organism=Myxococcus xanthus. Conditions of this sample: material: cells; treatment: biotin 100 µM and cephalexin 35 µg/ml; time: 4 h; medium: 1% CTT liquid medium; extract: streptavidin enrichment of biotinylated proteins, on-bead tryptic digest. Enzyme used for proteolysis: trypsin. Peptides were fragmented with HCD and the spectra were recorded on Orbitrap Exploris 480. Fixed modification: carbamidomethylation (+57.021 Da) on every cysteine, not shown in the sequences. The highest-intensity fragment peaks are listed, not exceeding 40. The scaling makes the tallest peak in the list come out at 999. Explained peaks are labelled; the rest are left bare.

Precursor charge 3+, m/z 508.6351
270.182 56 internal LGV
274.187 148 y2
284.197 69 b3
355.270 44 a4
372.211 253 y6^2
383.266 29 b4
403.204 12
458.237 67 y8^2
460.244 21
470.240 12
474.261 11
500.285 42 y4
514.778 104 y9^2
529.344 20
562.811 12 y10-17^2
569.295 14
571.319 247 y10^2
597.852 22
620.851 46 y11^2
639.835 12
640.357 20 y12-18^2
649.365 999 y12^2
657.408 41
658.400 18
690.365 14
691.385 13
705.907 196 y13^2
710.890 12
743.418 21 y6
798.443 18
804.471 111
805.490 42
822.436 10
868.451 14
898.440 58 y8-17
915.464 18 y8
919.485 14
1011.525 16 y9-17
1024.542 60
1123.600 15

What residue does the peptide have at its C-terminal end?
The residue is arginine (R).

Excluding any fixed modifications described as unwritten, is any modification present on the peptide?
No modifications to list.

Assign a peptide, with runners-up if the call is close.
LLGVLLGDSRPEVR
Confidence: very strong, 99%

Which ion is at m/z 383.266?
m/z 383.266 is labelled b4, which refers to the first 4 residues (LLGV), charge 1+.